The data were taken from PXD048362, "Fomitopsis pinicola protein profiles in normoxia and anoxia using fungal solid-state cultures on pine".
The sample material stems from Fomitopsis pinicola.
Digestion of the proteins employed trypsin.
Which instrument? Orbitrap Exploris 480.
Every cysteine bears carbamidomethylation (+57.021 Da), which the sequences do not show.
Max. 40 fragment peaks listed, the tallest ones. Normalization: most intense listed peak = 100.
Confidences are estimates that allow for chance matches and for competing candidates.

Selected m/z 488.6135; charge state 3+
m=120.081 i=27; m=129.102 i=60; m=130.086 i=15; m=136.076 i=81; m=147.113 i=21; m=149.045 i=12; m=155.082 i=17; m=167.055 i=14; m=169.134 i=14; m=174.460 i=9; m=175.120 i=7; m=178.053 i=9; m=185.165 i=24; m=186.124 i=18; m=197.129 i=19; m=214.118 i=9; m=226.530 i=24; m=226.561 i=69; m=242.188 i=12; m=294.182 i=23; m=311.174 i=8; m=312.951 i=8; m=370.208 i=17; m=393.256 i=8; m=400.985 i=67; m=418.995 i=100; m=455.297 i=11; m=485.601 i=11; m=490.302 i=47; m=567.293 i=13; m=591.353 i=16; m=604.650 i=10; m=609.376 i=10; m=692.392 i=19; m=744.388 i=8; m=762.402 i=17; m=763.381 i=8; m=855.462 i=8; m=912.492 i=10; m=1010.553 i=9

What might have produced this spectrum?
IKNVPGYTTPVFK 0.99

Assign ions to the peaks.
147.113: y1
294.182: y2
393.256: y3
197.129: y3++
490.302: y4
591.353: y5
692.392: y6
855.462: y7
912.492: y8
370.208: y10+++
242.188: b2
455.297: b4
609.376: b6
129.102: y1-H2O
130.086: y1-NH3
311.174: internal NVP
120.081: imm(F)
136.076: imm(Y)